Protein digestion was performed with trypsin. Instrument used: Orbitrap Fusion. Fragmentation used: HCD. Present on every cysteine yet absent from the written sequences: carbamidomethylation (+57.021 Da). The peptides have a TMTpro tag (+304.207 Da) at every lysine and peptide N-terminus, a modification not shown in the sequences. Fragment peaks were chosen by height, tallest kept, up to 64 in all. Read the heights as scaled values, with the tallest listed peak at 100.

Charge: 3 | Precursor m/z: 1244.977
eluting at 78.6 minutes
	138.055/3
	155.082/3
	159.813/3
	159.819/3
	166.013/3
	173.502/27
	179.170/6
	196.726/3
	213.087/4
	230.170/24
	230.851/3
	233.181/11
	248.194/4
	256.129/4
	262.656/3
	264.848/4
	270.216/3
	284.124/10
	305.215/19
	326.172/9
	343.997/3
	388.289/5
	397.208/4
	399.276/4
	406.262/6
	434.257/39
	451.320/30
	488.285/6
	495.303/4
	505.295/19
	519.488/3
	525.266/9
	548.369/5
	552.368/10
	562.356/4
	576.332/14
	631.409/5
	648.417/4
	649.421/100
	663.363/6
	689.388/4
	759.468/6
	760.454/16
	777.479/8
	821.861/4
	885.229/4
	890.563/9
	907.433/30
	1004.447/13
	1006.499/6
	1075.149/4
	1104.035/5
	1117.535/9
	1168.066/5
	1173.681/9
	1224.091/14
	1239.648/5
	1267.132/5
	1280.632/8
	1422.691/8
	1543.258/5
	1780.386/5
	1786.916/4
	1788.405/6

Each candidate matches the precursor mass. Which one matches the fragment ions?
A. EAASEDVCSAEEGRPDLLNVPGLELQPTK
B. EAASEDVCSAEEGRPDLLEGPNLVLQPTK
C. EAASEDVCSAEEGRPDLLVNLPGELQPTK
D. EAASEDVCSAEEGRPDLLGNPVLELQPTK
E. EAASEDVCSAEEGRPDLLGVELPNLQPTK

Choice C, EAASEDVCSAEEGRPDLLVNLPGELQPTK. Ion types: b and y; matched: 14 for A, 13 for B, 16 for C, 13 for D and 13 for E.

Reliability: firm
Fragment assignments:
451.320  y1 +K
552.368  y2 +T
649.421  y3 +P
777.479  y4 +Q
890.563  y5 +L
1173.681  y8 +PGE
434.257  b1 +E
505.295  b2 +A
576.332  b3 +A
663.363  b4 +S
907.433  b6 +ED
1006.499  b7 +V
1004.447  b16(2+)
1117.535  b18(2+) +LL
1224.091  b20(2+) +VN
1280.632  b21(2+) +L
631.409  y3-H2O
759.468  y4-H2O
760.454  y4-NH3
406.262  a1
155.082  internal PG
213.087  internal PD
284.124  internal PGE
326.172  internal PDL
397.208  internal LPGE
525.266  internal PGELQ
305.215  tag ion